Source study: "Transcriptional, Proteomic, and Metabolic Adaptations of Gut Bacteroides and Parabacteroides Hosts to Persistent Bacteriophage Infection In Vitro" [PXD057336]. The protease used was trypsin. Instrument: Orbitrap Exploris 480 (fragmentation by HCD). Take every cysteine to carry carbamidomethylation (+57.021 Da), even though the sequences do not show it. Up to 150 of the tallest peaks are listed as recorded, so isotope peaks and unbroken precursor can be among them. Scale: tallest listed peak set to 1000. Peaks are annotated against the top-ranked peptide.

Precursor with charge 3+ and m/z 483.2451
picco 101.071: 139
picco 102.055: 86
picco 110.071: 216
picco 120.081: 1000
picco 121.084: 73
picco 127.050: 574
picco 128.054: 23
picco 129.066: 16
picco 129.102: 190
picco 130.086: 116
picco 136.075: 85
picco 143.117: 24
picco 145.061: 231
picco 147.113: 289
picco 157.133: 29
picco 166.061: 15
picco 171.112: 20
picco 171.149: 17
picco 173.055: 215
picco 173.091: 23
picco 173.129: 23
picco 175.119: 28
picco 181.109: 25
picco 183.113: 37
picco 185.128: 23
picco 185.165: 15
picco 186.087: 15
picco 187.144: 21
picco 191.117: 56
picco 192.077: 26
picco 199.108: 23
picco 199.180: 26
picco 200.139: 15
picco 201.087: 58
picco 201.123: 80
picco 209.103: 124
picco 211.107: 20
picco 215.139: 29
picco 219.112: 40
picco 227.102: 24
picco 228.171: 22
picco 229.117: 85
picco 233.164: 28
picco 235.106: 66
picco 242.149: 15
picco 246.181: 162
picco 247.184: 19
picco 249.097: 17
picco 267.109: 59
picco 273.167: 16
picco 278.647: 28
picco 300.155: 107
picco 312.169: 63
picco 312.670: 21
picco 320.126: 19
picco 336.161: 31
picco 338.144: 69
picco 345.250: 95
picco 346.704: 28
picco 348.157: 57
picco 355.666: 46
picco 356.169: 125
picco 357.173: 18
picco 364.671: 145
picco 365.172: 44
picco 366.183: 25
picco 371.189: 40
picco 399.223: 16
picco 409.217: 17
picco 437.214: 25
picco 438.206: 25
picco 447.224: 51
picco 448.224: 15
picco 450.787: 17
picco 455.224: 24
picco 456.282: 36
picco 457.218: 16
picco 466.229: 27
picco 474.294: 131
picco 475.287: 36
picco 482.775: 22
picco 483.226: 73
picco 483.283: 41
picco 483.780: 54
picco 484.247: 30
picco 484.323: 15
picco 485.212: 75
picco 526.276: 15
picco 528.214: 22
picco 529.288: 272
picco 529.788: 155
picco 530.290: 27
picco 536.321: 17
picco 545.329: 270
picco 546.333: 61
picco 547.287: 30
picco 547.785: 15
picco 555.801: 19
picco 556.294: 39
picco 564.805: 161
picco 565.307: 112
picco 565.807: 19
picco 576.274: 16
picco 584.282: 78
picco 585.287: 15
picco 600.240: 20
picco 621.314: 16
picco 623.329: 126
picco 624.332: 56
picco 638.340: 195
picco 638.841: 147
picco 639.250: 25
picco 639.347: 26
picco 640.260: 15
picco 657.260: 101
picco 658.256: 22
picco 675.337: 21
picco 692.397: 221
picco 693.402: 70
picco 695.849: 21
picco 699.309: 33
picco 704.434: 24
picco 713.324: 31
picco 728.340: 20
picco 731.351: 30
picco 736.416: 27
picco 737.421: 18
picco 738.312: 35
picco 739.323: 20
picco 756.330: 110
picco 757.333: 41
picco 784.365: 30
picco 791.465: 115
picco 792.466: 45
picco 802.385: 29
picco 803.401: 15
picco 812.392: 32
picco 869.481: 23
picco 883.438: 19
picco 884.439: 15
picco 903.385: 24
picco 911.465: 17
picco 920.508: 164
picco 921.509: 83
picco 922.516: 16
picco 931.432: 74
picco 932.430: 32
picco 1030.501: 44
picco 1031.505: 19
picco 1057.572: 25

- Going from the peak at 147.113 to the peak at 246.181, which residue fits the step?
  The distance between the peaks is 99.068, which fits the residue mass of valine (V), 99.068.

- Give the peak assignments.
  immonium E 102.055
immonium H 110.071
immonium F 120.081
immonium F 13C 121.084
y1-H2O 129.102
y1-NH3 130.086
a2 145.061
y1 147.113
b2 173.055
int(AE-CO) 173.091
y3++ 173.129
int(AH-CO) 181.109
int(FA-CO) 191.117
int(AE) 201.087
int(EV-CO) 201.123
int(AH) 209.103
int(EV-H2O) 211.107
int(FA) 219.112
y2-H2O 228.171
int(EV) 229.117
y2 246.181
y2 13C 247.184
int(HE-H2O) 249.097
int(HE) 267.109
y5++ 273.167
int(AEV) 300.155
b3 320.126
int(AHE) 338.144
y3 345.250
y6++ 346.704
int(FAE) 348.157
int(FAH) 356.169
int(FAH) 13C 357.173
int(AEVV) 399.223
int(AHEV) 437.214
int(EVFA) 447.224
int(EVFA) 13C 448.224
y4-H2O 456.282
y4 474.294
int(FAHE) 485.212
y9++ 529.288
y9++ 13C 529.788
y9++ 13C2 530.290
y5 545.329
y5 13C 546.333
y10-H2O++ 555.801
y10-NH3++ 556.294
y10++ 564.805
y10++ 13C 565.307
y10++ 13C2 565.807
y11++ 638.340
y11++ 13C 638.841
b6-H2O 639.250
y11++ 13C2 639.347
b6 657.260
y6 692.397
y6 13C 693.402
y12++ 695.849
a7 728.340
b7 756.330
b7 13C 757.333
y7 791.465
y7 13C 792.466
y8 920.508
y8 13C 921.509
y8 13C2 922.516
y9 1057.572

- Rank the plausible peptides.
  #1 GDFAHEVFAEVVK (secure, 99%)